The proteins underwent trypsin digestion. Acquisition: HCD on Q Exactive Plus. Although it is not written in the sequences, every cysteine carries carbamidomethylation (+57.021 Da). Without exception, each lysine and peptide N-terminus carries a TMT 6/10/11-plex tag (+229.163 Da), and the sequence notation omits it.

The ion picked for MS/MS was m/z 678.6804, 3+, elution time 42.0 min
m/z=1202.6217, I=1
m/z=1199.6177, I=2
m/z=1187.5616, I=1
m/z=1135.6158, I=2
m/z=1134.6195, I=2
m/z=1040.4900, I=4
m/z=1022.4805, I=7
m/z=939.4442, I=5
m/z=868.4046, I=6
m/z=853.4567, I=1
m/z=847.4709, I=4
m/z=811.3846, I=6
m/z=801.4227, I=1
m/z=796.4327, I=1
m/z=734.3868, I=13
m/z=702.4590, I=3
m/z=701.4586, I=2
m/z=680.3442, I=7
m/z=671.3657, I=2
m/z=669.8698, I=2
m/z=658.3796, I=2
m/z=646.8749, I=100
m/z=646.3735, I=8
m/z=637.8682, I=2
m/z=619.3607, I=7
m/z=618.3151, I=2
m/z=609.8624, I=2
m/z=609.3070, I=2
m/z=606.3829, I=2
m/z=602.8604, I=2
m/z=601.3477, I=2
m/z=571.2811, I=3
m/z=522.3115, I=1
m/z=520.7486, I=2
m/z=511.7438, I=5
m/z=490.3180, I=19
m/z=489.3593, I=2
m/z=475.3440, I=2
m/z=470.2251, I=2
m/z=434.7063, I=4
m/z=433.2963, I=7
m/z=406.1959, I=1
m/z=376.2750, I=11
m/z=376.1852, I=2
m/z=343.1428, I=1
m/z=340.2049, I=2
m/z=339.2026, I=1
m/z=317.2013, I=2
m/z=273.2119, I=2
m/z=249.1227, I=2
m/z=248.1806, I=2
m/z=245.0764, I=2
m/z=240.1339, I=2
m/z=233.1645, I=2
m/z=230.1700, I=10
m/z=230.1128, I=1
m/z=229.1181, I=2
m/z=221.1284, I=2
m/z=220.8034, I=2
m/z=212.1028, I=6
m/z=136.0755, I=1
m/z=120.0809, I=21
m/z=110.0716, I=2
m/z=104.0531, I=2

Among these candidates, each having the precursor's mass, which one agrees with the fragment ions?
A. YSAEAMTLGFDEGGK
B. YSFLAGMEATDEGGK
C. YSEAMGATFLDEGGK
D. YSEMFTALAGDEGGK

YSEAMGATFLDEGGK, choice C.

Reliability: near certain, 99%
What each peak is: 104.0531 [immonium M] | 120.0809 [immonium F] | 136.0755 [immonium Y] | 212.1028 [int(GAT-H2O)] | 230.1128 [int(GAT)] | 230.1700 [intact tag] | 376.1852 [int(FLD)] | 376.2750 [y1] | 433.2963 [y2] | 490.3180 [y3] | 601.3477 [y4-H2O] | 609.3070 [b3] | 619.3607 [y4] | 680.3442 [b4] | 734.3868 [y5] | 811.3846 [b5] | 847.4709 [y6] | 868.4046 [b6] | 939.4442 [b7] | 1022.4805 [b8-H2O] | 1040.4900 [b8] | 1187.5616 [b9]